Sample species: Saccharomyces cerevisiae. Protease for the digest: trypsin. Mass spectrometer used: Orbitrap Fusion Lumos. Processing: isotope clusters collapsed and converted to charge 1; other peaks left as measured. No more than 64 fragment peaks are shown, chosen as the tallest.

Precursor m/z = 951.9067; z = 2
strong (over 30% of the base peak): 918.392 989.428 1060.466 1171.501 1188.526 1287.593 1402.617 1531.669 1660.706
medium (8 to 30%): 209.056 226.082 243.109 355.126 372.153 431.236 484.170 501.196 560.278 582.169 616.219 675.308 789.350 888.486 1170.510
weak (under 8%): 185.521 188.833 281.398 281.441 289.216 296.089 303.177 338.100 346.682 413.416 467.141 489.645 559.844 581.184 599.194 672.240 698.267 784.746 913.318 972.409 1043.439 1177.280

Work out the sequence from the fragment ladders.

The precursor's neutral mass is 1901.799 Da, given m/z 951.9067 and charge 2+.

We read the y series from the C-terminus, starting from water plus a proton (19.018):
y2 303.177: +284.159 = a gap consistent with Q + R
y3 431.236: +128.059 = Q
y4 560.278: +129.042 = E
y5 675.308: +115.030 = D
y6 789.350: +114.042 = N
y7 918.392: +129.042 = E
y8 989.428: +71.036 = A
y9 1060.466: +71.038 = A
y10 1188.526: +128.060 = Q
y11 1287.593: +99.067 = V
y12 1402.617: +115.024 = D
y13 1531.669: +129.052 = E
y14 1660.706: +129.037 = E
Whole peptide (MH+) minus the last y ion: 242.10 = a gap consistent with N + Q

b-ion ladder, read starting at the N-terminus, from a single proton (1.007):
b2 243.109: +242.102 = a gap consistent with N + Q
b3 372.153: +129.044 = E
b4 501.196: +129.043 = E
b5 616.219: +115.023 = D

Putting the steps together: (242.102 Da)EEDVQAAENDEQ(284.159 Da). This is not a full sequence.

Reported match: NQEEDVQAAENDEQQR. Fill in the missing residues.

The gap of 242.102 is NQ, calculated 242.102.
The gap of 284.159 is QR, calculated 284.160.
Total: 1901.799 Da calculated, 1901.799 Da from the precursor.

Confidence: very high
Fragment matches: 226.08 b2-NH3; 243.11 b2; 303.18 y2; 355.13 b3-NH3; 372.15 b3; 431.24 y3; 484.17 b4-NH3; 501.20 b4; 560.28 y4; 599.19 b5-NH3; 616.22 b5; 675.31 y5; 698.27 b6-NH3; 789.35 y6; 918.39 y7; 972.41 y8-NH3; 989.43 y8; 1043.44 y9-NH3; 1060.47 y9; 1170.51 y10-H2O; 1171.50 y10-NH3; 1188.53 y10; 1287.59 y11; 1402.62 y12; 1531.67 y13; 1660.71 y14